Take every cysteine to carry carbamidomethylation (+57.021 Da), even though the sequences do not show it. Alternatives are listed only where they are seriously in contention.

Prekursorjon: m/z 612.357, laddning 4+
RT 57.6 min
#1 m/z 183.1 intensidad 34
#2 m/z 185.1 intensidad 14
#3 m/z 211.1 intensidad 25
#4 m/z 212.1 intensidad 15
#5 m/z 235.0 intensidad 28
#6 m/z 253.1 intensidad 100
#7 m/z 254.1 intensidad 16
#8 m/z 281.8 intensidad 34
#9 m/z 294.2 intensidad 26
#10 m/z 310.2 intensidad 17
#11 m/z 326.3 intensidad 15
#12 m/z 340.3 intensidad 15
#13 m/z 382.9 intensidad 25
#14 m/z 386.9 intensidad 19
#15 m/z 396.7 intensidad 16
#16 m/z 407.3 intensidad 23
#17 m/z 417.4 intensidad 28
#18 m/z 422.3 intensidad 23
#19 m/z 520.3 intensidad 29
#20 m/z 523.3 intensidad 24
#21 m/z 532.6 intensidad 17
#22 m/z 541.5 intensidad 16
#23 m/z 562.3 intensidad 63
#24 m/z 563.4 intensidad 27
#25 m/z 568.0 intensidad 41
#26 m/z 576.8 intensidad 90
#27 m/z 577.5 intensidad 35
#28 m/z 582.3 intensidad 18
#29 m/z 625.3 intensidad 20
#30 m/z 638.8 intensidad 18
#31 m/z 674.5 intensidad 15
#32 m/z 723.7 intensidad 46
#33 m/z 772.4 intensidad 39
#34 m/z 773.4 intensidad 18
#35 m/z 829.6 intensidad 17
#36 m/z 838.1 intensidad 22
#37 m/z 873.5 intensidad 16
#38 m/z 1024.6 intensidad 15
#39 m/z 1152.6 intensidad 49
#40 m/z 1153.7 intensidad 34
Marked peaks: 235.0 y2-H2O or b4++, 253.1 y2, 281.8 y5++, 340.3 b6++, 386.9 y7++, 396.7 b7++, 417.4 b12+++, 541.5 b10++, 562.3 y5, 563.4 y5 13C, 568.0 b11-H2O++, 576.8 b11++, 582.3 b5, 625.3 b12++, 638.8 y12-H2O++, 723.7 b14++, 772.4 y7, 773.4 y7 13C, 838.1 b16++, 873.5 y8, 1152.6 b11, 1153.7 b11 13C
Proposed peptide: SKRPIPISTTAPPVQTPLPVIPH (confidence 90%)
Modifications: none | Formula: C113H188N30O30 | Matched intensity: 66% | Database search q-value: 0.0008 | Species: Homo sapiens | Observed mass: 2445.399 Da | Specificity: one end was not made by the enzyme | Order taken from the database: S1-I5, S8-T10, P13-V14, P17-L18, P19-I21, P22-H23

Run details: The sample under study is from Homo sapiens. Digestion protease: trypsin. Spectra were recorded on Orbitrap Fusion Lumos using HCD fragmentation. Fragment m/z values are accurate only to about 0.5.